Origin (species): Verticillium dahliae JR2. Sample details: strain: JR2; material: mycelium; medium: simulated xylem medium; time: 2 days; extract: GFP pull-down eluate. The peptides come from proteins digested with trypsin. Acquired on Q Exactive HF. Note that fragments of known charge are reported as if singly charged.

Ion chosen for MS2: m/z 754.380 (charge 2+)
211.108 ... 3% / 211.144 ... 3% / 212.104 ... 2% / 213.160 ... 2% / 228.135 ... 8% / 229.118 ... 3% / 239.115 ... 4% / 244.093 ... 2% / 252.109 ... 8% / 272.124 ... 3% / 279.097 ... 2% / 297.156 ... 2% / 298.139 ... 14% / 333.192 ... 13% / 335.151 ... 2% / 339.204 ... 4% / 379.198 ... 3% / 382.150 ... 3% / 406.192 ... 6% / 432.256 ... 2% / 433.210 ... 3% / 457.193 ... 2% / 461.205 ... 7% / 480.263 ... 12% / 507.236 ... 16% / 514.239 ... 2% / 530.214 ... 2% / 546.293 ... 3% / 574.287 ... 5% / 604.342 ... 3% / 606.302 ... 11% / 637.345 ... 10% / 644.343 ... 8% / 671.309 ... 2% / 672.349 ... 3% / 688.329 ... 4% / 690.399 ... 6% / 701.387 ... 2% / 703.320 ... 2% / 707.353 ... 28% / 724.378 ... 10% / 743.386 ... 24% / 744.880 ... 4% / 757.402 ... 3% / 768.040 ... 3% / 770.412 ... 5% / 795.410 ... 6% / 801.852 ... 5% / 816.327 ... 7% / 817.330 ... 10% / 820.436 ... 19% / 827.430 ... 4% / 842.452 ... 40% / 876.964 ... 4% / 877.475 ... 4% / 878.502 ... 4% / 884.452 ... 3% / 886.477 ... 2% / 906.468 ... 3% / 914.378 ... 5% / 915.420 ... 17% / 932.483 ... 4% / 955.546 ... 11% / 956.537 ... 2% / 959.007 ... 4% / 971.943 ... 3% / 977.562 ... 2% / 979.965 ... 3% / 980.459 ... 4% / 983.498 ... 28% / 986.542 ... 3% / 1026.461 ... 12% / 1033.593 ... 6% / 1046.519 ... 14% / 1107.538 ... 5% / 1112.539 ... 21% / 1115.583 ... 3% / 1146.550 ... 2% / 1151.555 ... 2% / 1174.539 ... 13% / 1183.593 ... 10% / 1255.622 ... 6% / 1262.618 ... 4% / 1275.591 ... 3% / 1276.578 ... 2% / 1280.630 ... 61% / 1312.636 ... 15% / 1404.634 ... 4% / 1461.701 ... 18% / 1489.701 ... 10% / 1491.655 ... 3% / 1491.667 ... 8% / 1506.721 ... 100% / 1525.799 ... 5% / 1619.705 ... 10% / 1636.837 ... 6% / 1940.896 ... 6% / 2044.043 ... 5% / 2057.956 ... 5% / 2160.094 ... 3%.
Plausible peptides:
1. LNPAEYLTVTAC[Carbamidomethyl]R (prob. 0.99)
Intensity explained: 31% | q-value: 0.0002 | Measured neutral mass: 1506.745 Da | Residues whose order the peaks leave open: L1-N2, C12-R13
Ion assignments: 211.108 b2-17 | 228.135 b2 | 298.139 internal PAE | 335.151 y2 | 379.198 b4-17 | 406.192 y3 | 461.205 internal PAEY | 507.236 y4 | 574.287 internal PAEYL | 606.302 y5 | 671.309 b6-17 | 688.329 b6 | 707.353 y6 | 820.436 y7 | 884.452 b8-18 | 983.498 y8 | 1112.539 y9 | 1183.593 y10 | 1262.618 y11-18 | 1280.630 y11